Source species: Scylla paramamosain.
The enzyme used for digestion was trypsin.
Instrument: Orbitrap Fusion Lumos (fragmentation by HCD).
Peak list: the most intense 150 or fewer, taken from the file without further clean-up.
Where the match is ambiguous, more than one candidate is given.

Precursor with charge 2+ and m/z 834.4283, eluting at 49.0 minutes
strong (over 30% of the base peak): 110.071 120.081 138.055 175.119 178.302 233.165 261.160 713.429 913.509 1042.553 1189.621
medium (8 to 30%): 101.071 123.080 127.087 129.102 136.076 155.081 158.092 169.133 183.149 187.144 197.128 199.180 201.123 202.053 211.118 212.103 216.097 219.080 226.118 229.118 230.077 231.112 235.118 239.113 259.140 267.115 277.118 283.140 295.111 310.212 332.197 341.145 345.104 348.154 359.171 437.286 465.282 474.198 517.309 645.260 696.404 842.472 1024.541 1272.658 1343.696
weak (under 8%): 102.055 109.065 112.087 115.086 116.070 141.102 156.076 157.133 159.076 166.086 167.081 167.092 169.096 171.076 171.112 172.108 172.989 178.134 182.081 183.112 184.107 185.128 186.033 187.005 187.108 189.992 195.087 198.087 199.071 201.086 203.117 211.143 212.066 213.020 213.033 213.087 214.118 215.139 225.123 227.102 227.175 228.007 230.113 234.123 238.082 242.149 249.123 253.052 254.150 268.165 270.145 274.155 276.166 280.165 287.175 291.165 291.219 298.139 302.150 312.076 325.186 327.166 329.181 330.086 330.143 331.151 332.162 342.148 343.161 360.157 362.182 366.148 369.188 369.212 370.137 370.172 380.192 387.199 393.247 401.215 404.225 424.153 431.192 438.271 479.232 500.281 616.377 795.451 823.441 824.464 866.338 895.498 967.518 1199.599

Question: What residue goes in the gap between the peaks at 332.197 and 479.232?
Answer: Between the peaks lies a gap of 147.035, matching methionine (M) with oxidation, for which the residue mass is 147.035.

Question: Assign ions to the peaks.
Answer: 175.12 -> y1; 276.17 -> y2; 404.23 -> y3; 517.31 -> y4; 616.38 -> y5; 713.43 -> y6; 842.47 -> y7; 913.51 -> y8; 1042.55 -> y9; 1189.62 -> y10; 261.16 -> b2; 332.20 -> b3; 479.23 -> b4; 158.09 -> y1-NH3; 259.14 -> y2-NH3; 387.20 -> y3-NH3; 500.28 -> y4-NH3; 696.40 -> y6-NH3; 824.46 -> y7-H2O; 895.50 -> y8-H2O; 1024.54 -> y9-H2O; 1272.66 -> y11-CH4SO; 1343.70 -> y12-CH4SO; 233.17 -> a2; 298.14 -> AEP internal; 310.21 -> PVL internal; 330.14 -> FEA-H2O internal; 332.16 -> LAM(+15.99) internal; 348.15 -> FEA internal; 366.15 -> AM(+15.99)F internal; 424.15 -> M(+15.99)FE internal; 438.27 -> PVLQ internal; 101.07 -> imm(Q); 102.06 -> imm(E); 112.09 -> imm(R-NH3); 120.08 -> imm(F)

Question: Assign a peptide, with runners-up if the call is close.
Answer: FLAM(+15.99)FEAEPVLQTR (confident)

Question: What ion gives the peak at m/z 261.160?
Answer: The ion b2 accounts for m/z 261.160: the first 2 residues (FL), charge 1+.